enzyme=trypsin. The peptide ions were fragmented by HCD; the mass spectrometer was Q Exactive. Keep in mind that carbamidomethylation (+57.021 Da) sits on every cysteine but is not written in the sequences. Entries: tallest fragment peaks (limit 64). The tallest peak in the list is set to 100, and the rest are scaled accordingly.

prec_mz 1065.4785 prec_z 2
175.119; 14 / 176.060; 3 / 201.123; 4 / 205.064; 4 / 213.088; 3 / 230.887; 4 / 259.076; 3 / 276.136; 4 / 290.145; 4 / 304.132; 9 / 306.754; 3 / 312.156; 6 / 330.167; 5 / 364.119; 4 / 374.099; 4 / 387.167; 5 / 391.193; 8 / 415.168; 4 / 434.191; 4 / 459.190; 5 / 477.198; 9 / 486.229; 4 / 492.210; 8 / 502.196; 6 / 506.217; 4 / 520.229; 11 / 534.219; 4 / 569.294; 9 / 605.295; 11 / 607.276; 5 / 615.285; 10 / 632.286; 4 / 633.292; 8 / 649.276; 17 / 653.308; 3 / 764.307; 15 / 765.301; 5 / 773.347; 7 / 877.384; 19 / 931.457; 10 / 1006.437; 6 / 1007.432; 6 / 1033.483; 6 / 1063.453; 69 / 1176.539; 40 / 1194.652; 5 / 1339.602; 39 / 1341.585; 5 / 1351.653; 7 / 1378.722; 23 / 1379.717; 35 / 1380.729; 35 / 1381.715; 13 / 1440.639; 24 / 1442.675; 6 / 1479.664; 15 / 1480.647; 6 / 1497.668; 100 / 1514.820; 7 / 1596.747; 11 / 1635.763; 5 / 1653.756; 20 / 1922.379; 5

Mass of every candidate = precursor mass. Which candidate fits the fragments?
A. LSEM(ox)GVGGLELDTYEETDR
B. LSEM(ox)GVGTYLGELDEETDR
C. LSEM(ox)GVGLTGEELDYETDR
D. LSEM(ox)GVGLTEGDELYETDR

Choice B (LSEM(ox)GVGTYLGELDEETDR). Ion matches (b and y): 14 for A, 20 for B, 13 for C and 14 for D.

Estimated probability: 0.99
Explained peaks: y1 +R (175.119), y2 +D (290.145), y3 +T (391.193), y4 +E (520.229), y5 +E (649.276), y6 +D (764.307), y7 +L (877.384), y8 +E (1006.437), y9 +G (1063.453), y10 +L (1176.539), y11 +Y (1339.602), y12 +T (1440.639), y13 +G (1497.668), y14 +V (1596.747), y15 +G (1653.756), b2 +LS (201.123), b3 +E (330.167), b4 +M(ox) (477.198), b5 +G (534.219), b6 +V (633.292), y13-H2O (1479.664), y13-NH3 (1480.647), y15-H2O (1635.763), b3-H2O (312.156), b4-H2O (459.190), b6-CH4SO (569.294), b6-H2O (615.285), b8-H2O (773.347), a6 (605.295), parent-CH4SO++ (1033.483), internal-M(ox)G (205.064), internal-M(ox)GV (304.132), internal-SEM(ox) (364.119), y8 isotope (1007.432)